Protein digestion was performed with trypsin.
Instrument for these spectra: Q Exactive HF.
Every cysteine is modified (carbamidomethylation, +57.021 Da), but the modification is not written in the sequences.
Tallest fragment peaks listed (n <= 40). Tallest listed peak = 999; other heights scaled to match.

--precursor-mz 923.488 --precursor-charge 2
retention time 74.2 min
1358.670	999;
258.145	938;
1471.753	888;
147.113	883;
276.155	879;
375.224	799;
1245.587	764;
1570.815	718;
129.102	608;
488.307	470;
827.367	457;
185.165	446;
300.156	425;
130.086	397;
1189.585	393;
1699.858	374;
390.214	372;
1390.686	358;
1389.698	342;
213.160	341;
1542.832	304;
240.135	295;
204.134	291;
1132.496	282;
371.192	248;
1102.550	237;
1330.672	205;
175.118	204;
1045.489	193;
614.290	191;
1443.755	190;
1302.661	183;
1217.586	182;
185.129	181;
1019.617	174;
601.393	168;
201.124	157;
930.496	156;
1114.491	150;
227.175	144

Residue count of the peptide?
Number of residues: 17.

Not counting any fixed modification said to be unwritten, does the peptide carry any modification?
No, none to report.

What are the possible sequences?
TGEGNRPDAFSLLLVEK
How sure: 99%

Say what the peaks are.
129.102 y1-H2O; 130.086 y1-NH3; 147.113 y1; 185.165 LV-CO internal; 201.124 SL internal; 213.160 LV internal; 227.175 LL internal; 258.145 y2-H2O; 276.155 y2; 375.224 y3; 488.307 y4; 601.393 y5; 614.290 b12-H2O 2+; 827.367 b8; 1019.617 y9; 1114.491 b11-H2O; 1132.496 b11; 1217.586 a12; 1245.587 b12; 1330.672 a13; 1358.670 b13; 1443.755 a14; 1471.753 b14; 1542.832 a15; 1570.815 b15; 1699.858 b16

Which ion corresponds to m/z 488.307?
The identity of the m/z 488.307 peak is y4: the last 4 residues (LVEK), charge 1+.